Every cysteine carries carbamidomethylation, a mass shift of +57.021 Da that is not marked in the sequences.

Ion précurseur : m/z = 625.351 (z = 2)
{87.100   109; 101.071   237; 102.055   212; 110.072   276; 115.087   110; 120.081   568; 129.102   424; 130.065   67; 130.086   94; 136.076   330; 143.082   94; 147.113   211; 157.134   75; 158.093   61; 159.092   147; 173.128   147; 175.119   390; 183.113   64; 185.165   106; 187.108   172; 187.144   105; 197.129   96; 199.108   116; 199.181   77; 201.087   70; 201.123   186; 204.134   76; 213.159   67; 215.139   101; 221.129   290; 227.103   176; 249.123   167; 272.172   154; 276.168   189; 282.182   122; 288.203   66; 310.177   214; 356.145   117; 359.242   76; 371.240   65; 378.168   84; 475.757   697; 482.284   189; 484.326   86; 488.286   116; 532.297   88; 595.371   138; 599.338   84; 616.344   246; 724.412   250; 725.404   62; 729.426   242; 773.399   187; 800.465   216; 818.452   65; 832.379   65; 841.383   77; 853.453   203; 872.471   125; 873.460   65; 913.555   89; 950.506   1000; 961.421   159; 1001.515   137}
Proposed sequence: VSLPEEIGHLR
Reliability: 99%
Alternatives: -
Elemental formula: C55H92N16O17; Intensity explained: 38%; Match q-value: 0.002; Protein's organism: Homo sapiens; Order not fixed by the main ion series: V1-S2, G8-H9
Assigned peaks:
{87.100   109 unassigned; 101.071   237 unassigned; 102.055   212 immonium E; 110.072   276 immonium H; 115.087   110 unassigned; 120.081   568 unassigned; 129.102   424 unassigned; 130.065   67 unassigned; 130.086   94 unassigned; 136.076   330 unassigned; 143.082   94 unassigned; 147.113   211 unassigned; 157.134   75 unassigned; 158.093   61 y1-17; 159.092   147 unassigned; 173.128   147 unassigned; 175.119   390 y1; 183.113   64 unassigned; 185.165   106 unassigned; 187.108   172 b2; 187.144   105 unassigned; 197.129   96 unassigned; 199.108   116 unassigned; 199.181   77 unassigned; 201.087   70 unassigned; 201.123   186 unassigned; 204.134   76 unassigned; 213.159   67 unassigned; 215.139   101 unassigned; 221.129   290 unassigned; 227.103   176 unassigned; 249.123   167 unassigned; 272.172   154 unassigned; 276.168   189 unassigned; 282.182   122 b3-18; 288.203   66 y2; 310.177   214 unassigned; 356.145   117 internal PEE; 359.242   76 unassigned; 371.240   65 unassigned; 378.168   84 unassigned; 475.757   697 y8^2; 482.284   189 y4; 484.326   86 unassigned; 488.286   116 unassigned; 532.297   88 y9^2; 595.371   138 y5; 599.338   84 unassigned; 616.344   246 precursor-18^2; 724.412   250 y6; 725.404   62 unassigned; 729.426   242 unassigned; 773.399   187 unassigned; 800.465   216 unassigned; 818.452   65 unassigned; 832.379   65 unassigned; 841.383   77 unassigned; 853.453   203 y7; 872.471   125 unassigned; 873.460   65 unassigned; 913.555   89 unassigned; 950.506   1000 y8; 961.421   159 unassigned; 1001.515   137 unassigned}

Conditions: The origin of the sample is Homo sapiens. Experimental condition: material: cells; extract: anti-Flag immunoprecipitation. The proteins were cleaved with trypsin. These are HCD spectra acquired on Q Exactive HF.